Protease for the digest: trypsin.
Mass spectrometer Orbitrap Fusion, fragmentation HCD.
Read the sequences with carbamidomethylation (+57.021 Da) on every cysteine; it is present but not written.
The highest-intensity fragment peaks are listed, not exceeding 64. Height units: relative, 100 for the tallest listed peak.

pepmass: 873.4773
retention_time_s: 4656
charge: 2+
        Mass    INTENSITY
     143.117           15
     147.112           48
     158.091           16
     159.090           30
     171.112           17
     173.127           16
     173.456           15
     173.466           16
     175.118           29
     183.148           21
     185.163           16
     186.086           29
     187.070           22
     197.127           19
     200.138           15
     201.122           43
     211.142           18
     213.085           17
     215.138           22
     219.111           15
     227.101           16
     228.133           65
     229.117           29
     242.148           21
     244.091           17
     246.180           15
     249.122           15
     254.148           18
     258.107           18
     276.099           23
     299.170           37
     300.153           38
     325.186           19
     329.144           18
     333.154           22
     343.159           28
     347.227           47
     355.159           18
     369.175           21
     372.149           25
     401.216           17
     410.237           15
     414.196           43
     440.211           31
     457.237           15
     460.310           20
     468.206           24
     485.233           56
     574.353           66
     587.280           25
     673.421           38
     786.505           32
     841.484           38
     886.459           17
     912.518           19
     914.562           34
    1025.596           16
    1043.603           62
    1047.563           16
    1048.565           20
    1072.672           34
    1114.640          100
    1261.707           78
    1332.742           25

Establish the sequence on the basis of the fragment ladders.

Precursor m/z 873.4773, charge 2+, neutral mass 1744.940 Da.

Reading the y ions from the C-terminus, with water plus a proton (19.018) as the start:
y1 147.112: +128.094 = K
y2 246.180: +99.068 = V
y3 347.227: +101.047 = T
y4 460.310: +113.083 = L/I
y5 574.353: +114.043 = N
y6 673.421: +99.068 = V
y7 786.505: +113.084 = L/I
y8 914.562: +128.057 = Q
y9 1043.603: +129.041 = E
y10 1114.640: +71.037 = A
y11 1261.707: +147.067 = F
y12 1332.742: +71.035 = A
Gap from the last y ion to MH+: 413.21 = residues not identified by this step

For the b series, read from the N-terminus and start from a proton (1.007):
b 187.070: +186.063 = tentatively W, or A + D, or E + G, order unknown
b 300.153: +113.083 = L/I
b 414.196: +114.043 = N
b 485.233: +71.037 = A

These steps get as far as [186.063 Da]LNAFAEQLVNLTVK, leaving the gaps open. Leu and Ile weigh the same, so both are written L.

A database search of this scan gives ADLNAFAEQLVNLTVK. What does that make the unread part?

186.063 Da is AD, whose residues add up to 186.064.
Its calculated mass is 1744.936 Da, and the precursor gives 1744.940.

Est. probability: 0.99
Interpreted peaks: 147.112 y1+; 158.091 int. NA-CO; 173.127 int. TV-CO; 186.086 int. NA; 187.070 b2+; 197.127 int. LT-H2O; 200.138 int. LN-CO; 201.122 int. TV; 215.138 int. LT; 219.111 int. AF; 228.133 int. LN; 229.117 int. DL; 242.148 int. QL; 246.180 y2+; 258.107 int. EQ; 299.170 int. LNA; 300.153 b3+; 329.144 int. AEQ; 333.154 int. NAF; 343.159 int. DLN; 347.227 y3+; 414.196 b4+; 457.237 a5+; 460.310 y4+; 468.206 b5-NH3+; 485.233 b5+; 574.353 y5+; 673.421 y6+; 786.505 y7+; 914.562 y8+; 1025.596 y9-H2O+; 1043.603 y9+; 1114.640 y10+; 1261.707 y11+; 1332.742 y12+